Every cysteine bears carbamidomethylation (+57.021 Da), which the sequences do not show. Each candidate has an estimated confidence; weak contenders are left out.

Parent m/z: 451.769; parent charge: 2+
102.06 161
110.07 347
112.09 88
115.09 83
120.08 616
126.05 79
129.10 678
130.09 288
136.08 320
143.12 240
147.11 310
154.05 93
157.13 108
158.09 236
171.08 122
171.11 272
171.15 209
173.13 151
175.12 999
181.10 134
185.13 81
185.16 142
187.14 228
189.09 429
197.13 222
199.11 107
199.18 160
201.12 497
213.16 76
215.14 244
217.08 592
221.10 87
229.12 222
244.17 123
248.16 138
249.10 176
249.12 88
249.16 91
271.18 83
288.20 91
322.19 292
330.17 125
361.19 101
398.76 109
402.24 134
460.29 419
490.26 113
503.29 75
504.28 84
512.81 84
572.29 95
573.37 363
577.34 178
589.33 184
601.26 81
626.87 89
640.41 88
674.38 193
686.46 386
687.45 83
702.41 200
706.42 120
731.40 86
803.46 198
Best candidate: Q[Deamidated]SLLTAIR
Reliability: high, 85%
Lower-ranked matches: anything else (very low, 15%)
Modifications: deamidation on Q1
Chemical formula: C39H71N11O13
Calculated monoisotopic mass: 901.5233 Da
Matched intensity: 30%
Bond coverage: 5 of 7
Source protein: Cordon-bleu protein-like 1 (COBLL1, Q53SF7)
Protein's organism: Homo sapiens
Annotated peaks:
102.06 a1
112.09 immonium R-NH3
158.09 y1-NH3
175.12 y1
189.09 a2
217.08 b2
271.18 y2-NH3
288.20 y2
330.17 b3
460.29 y4
573.37 y5
686.46 y6

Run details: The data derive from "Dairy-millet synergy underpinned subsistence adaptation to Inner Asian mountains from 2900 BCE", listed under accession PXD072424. The sample material stems from Homo sapiens. Experimental condition: material: dental calculus; extract: EDTA demineralization, FASP tryptic digest. Enzymatic digestion was performed using trypsin. Acquisition instrument: Q Exactive HF.